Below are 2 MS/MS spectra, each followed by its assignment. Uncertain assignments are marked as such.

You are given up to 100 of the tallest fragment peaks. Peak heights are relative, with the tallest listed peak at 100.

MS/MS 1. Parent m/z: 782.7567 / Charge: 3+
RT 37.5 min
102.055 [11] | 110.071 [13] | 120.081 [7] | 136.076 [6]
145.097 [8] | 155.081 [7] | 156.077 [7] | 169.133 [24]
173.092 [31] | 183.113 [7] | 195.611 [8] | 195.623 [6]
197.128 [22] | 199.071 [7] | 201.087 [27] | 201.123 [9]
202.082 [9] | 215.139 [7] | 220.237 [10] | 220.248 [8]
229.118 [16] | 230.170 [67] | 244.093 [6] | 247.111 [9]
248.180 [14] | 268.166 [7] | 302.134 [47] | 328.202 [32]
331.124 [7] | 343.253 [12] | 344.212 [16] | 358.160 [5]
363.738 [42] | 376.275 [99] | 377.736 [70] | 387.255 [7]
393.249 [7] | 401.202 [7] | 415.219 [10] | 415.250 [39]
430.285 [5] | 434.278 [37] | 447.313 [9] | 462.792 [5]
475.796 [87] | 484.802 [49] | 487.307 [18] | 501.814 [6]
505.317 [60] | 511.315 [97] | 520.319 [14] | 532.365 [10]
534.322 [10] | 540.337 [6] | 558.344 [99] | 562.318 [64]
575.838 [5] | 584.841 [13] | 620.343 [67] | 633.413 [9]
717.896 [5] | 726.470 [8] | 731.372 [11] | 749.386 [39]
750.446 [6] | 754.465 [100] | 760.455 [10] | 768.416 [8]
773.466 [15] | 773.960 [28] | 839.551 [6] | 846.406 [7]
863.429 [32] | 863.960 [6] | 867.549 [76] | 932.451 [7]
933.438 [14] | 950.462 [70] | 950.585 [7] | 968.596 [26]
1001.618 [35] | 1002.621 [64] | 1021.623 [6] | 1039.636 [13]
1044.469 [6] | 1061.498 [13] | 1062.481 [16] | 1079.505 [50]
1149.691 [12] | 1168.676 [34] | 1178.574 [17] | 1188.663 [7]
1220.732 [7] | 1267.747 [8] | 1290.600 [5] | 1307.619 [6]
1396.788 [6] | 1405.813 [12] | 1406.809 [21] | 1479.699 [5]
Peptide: [+229.1629]-LSQPVITAEVESNEDEK[+229.1629]
Posterior probability: 0.99
Other possibilities: n/a
Modified residues: a TMT 6/10/11-plex tag on the N-terminus and a TMT 6/10/11-plex tag on K17
Share of listed intensity explained: 56%
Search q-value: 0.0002
Protein: ATP-dependent helicase (DQK91_13335, A0A6P1ZEV6)
Interpreted peaks: 102.055: imm. E, 145.097: internal-TA-CO, 155.081: internal-TA-H2O, 169.133: internal-PV-CO, 173.092: internal-TA, 197.128: internal-PV, 201.087: internal-AE, 201.123: internal-EV-CO, 202.082: internal-SN, 215.139: internal-IT, 229.118: internal-EV, 230.170: tag ion, 244.093: internal-NE, 302.134: internal-TAE, 331.124: internal-ESN, 343.253: b1, 358.160: internal-EVE, 376.275: y1, 401.202: internal-TAEV, 415.219: internal-ITAE, 430.285: b2, 487.307: y2-H2O, 505.317: y2, 540.337: b3-H2O, 558.344: b3, 620.343: y3, 726.470: a5, 731.372: y4-H2O, 749.386: y4, 754.465: b5, 839.551: a6, 846.406: y5-NH3, 863.429: y5, 867.549: b6, 932.451: y6-H2O, 933.438: y6-NH3, 950.462: y6, 950.585: b7-H2O, 968.596: b7, 1021.623: b8-H2O, 1039.636: b8, 1061.498: y7-H2O, 1062.481: y7-NH3, 1079.505: y7, 1168.676: b9, 1178.574: y8, 1267.747: b10, 1307.619: y9, 1396.788: b11, 1479.699: y11
Another precursor seems to contribute: [+229.1629]-NAFPGTITGVK[+229.1629] (2+), giving 415.250: b2, 532.365: y3, 562.318: b3, 633.413: y4, 1001.618: y8

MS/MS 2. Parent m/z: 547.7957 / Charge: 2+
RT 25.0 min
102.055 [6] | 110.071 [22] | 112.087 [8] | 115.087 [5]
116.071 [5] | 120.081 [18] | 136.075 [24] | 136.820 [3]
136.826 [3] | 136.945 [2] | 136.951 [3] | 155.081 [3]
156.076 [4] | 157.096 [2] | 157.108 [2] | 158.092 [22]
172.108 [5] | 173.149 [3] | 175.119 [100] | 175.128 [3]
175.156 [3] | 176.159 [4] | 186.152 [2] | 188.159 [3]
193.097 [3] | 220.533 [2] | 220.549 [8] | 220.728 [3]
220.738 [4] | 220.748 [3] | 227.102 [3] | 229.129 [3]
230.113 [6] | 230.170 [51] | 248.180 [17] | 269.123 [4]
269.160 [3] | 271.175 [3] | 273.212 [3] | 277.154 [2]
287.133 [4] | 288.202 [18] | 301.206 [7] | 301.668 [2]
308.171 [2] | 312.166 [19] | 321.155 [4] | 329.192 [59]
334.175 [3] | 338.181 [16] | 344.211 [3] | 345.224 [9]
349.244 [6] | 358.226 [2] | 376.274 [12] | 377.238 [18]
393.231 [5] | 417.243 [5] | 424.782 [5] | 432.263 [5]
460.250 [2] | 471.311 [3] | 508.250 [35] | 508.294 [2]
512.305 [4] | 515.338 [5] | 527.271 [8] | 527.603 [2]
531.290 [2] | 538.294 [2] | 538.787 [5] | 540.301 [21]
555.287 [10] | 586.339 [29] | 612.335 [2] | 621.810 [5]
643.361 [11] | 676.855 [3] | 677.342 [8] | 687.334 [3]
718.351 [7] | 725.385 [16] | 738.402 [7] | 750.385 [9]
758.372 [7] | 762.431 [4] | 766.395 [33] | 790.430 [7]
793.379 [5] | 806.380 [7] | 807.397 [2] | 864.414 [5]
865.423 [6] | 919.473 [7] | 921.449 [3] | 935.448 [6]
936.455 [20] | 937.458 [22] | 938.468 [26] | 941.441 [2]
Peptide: [+229.1629]-FYPEPGR
Posterior probability: 0.70
Other possibilities: something else, probability 0.30
Interpreted peaks: 102.055: imm. E, 112.087: imm. R-NH3, 120.081: imm. F, 136.075: imm. Y, 157.108: y1-H2O, 158.092: y1-NH3, 175.119: y1, 230.170: tag ion, 312.166: y3-NH3, 329.192: y3, 349.244: a1, 377.238: b1, 512.305: a2, 538.787: prec-H2O++, 540.301: b2, 555.287: y5, 718.351: y6, 738.402: a4, 766.395: b4

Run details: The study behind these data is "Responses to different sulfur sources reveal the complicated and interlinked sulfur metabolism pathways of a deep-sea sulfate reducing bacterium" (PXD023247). The sample analysed here came from Oceanidesulfovibrio marinus. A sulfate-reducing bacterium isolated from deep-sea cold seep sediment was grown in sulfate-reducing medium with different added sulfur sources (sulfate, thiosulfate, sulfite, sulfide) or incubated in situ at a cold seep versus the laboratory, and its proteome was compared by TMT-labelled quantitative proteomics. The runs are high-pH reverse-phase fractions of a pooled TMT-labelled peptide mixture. Proteins were proteolysed with trypsin. Instrument and fragmentation method: Q Exactive Plus, HCD.